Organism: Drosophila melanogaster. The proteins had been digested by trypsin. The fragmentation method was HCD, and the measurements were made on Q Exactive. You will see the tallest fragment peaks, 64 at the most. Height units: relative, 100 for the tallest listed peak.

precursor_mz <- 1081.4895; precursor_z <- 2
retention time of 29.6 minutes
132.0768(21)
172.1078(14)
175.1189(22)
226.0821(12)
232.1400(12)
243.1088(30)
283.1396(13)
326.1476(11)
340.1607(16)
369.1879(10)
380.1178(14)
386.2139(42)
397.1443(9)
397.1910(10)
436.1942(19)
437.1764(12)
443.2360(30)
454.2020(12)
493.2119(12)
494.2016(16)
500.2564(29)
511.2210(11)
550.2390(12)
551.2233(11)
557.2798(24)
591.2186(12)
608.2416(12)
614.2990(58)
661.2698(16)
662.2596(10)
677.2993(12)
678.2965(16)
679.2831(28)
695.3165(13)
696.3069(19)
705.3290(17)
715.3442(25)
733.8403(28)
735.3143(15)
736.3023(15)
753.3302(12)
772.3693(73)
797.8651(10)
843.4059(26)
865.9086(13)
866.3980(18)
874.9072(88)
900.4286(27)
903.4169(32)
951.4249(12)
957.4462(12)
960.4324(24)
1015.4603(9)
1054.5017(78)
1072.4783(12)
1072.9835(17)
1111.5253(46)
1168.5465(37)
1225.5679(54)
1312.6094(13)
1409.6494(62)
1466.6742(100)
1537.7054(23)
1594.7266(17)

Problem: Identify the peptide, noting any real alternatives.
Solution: NQGGGPGGAGPSGGGPGGAGTGGGGPGGR
Confidence in the match: confident, 98%

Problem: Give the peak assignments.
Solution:
ion	m/z
y1	175.1189
b2-NH3	226.0821
y2	232.1400
b2	243.1088
internal PGGA	283.1396
internal PGGAG	340.1607
y4-NH3	369.1879
y4	386.2139
b5-NH3	397.1443
y5	443.2360
b6-H2O	493.2119
b6-NH3	494.2016
y6	500.2564
b6	511.2210
b7-H2O	550.2390
b7-NH3	551.2233
y7	557.2798
b8-NH3	608.2416
y8	614.2990
b9-H2O	678.2965
b9-NH3	679.2831
b9	696.3069
y19^2	705.3290
y9	715.3442
y20^2	733.8403
b10-H2O	735.3143
b10-NH3	736.3023
b10	753.3302
y10	772.3693
y22^2	797.8651
y11	843.4059
y24-H2O^2	865.9086
y24-NH3^2	866.3980
y24^2	874.9072
y12	900.4286
y25^2	903.4169
y27-H2O^2	951.4249
y13	957.4462
y27^2	960.4324
y28-H2O^2	1015.4603
y14	1054.5017
precursor-H2O^2	1072.4783
precursor-NH3^2	1072.9835
y15	1111.5253
y16	1168.5465
y17	1225.5679
y18	1312.6094
y19	1409.6494
y20	1466.6742
y21	1537.7054
y22	1594.7266

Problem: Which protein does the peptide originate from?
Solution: Insulator su(Hw) mRNA adaptor, isoform B (Isha, A8DYK5), residues 976 to 1004.